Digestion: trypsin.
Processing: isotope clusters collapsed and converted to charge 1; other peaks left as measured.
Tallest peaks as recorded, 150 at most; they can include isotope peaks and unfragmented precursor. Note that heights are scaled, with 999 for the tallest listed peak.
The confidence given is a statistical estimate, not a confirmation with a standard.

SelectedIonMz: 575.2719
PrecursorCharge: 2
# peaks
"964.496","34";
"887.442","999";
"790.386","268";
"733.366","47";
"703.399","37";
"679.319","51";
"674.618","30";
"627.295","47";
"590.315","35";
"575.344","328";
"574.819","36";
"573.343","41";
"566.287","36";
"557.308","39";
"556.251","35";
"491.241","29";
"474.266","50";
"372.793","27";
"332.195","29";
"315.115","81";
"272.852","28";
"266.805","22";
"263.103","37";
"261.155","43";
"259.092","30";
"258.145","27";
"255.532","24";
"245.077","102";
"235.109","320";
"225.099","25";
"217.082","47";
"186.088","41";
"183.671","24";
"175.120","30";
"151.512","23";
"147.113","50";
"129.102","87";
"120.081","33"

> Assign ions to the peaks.
887.442 = y9, 235.109 = a2, 790.386 = y8, 129.102 = y1-H2O, 315.115 = int PGC[+57.0215], 147.113 = y1, 474.266 = y5, 733.366 = y7, 261.155 = y2, 573.343 = y6, 186.088 = int AN, 263.103 = b2, 556.251 = int PGC[+57.0215]VAA, 120.081 = imm(F), 332.195 = y3

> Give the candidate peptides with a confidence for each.
1) DFPGC[+57.0215]VAAANK [firm]